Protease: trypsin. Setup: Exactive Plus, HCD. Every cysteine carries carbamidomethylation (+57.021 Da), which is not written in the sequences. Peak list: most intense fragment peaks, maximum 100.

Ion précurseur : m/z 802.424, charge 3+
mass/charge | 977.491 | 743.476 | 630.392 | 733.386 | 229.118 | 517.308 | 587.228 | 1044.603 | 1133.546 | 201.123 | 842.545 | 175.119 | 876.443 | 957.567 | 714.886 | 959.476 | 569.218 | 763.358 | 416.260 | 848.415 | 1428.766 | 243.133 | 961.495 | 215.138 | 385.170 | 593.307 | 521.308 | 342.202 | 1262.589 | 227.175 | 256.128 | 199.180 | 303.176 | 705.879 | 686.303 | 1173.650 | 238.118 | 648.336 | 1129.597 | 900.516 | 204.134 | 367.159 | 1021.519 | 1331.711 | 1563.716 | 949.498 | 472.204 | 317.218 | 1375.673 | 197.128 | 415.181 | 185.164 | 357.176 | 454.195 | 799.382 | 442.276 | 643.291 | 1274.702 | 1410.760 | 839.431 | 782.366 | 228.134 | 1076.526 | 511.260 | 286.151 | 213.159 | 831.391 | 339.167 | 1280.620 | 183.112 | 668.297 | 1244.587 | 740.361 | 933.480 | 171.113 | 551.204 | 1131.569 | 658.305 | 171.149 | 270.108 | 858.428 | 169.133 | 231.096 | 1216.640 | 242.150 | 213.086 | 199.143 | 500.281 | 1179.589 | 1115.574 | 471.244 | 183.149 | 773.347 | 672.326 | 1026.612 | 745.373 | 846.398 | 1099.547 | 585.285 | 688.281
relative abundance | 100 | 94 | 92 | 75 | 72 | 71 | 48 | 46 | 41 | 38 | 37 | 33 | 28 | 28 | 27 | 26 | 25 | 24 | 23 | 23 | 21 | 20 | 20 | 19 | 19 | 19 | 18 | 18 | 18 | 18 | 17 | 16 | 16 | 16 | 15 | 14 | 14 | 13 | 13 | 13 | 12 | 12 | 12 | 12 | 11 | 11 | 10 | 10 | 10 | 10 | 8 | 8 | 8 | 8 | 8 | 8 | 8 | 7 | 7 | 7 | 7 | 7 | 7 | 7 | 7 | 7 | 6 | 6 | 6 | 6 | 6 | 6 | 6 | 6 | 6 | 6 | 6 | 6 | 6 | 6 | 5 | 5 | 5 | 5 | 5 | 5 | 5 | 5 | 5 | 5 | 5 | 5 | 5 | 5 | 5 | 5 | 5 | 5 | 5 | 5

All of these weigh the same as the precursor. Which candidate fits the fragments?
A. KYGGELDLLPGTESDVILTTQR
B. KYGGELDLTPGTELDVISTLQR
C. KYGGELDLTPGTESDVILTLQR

KYGGELDLTPGTESDVILTLQR (C). The number of matched b and y ions is 5 for A, 15 for B and 21 for C.

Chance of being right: 0.99
Interpreted peaks:
ion	m/z
y(1)	175.119
y(2)	303.176
y(3)	416.260
y(4)	517.308
y(5)	630.392
y(6)	743.476
y(7)	842.545
y(8)	957.567
y(9)	1044.603
y(10)	1173.650
y(11)	1274.702
y(12)	1331.711
y(13)	1428.766
y(13)^2+	714.886
b(6)	648.336
b(7)	763.358
b(8)	876.443
b(9)	977.491
b(11)	1131.569
b(15)	1563.716
b(15)^2+	782.366
y(2)-NH3	286.151
y(4)-NH3	500.281
y(13)-H2O	1410.760
y(13)-H2O^2+	705.879
b(8)-H2O	858.428
b(9)-H2O	959.476
b(13)-H2O^2+	672.326
a(9)	949.498
internal VI-CO	185.164
internal LT-H2O	197.128
internal IL-CO	199.180
internal TE-H2O	213.086
internal VI	213.159
internal LT	215.138
internal IL	227.175
internal TE	231.096
internal TPG-H2O	238.118
internal LQ	242.150
internal EL	243.133
internal TPG	256.128
internal GGEL	357.176
internal PGTE	385.170
internal GELD	415.181
internal PGTES	472.204
internal PGTESD	587.228
Likely co-fragmented peptide: VELEGDLDPDGFLGK [z=2] - y(2) 204.134, b(2) 229.118, y(3) 317.218, b(3) 342.202, b(4) 471.244, y(5) 521.308, b(6) 643.291, y(7) 733.386, y(8) 848.415, y(9) 961.495, y(10) 1076.526, y(11) 1133.546, y(12) 1262.589, y(13) 1375.673